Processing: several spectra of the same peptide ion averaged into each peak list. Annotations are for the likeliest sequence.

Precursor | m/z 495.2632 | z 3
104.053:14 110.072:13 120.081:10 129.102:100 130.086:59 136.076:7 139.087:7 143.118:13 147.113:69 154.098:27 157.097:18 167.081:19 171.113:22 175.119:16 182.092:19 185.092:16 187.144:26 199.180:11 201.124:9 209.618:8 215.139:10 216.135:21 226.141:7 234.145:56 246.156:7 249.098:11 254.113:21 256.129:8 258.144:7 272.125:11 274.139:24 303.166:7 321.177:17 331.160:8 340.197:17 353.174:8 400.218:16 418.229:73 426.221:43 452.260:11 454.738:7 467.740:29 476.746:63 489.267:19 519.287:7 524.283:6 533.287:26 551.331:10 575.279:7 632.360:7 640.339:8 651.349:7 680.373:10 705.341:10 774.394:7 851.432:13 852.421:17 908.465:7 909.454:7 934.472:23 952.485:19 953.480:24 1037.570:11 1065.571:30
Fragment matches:
147.113 y1
234.145 y2
321.177 y3
418.229 y4
209.618 y4 2+
632.360 y6
452.260 b4
551.331 b5
680.373 b6
852.421 b8
129.102 y1-H2O
130.086 y1-NH3
216.135 y2-H2O
303.166 y3-H2O
400.218 y4-H2O
254.113 int(PSS-H2O)
272.125 int(PSS)
Putative peptide: Q(pyro)AIRVEGDTLPSSK
P(correct): 0.99
Modified residues: cyclisation to pyroglutamate on Q1
Formula: C63H106N18O23
Matched intensity: 41%
Bond coverage: 8 of 13
From protein: Histidine biosynthesis bifunctional protein HisB (hisB, P06987)
Residues: 339-352
Species: Escherichia coli
Order not shown by the fragments: Q1-R4, G7-D8, T9-L10

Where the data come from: Origin (species): Escherichia coli. Fragmentation was carried out by HCD.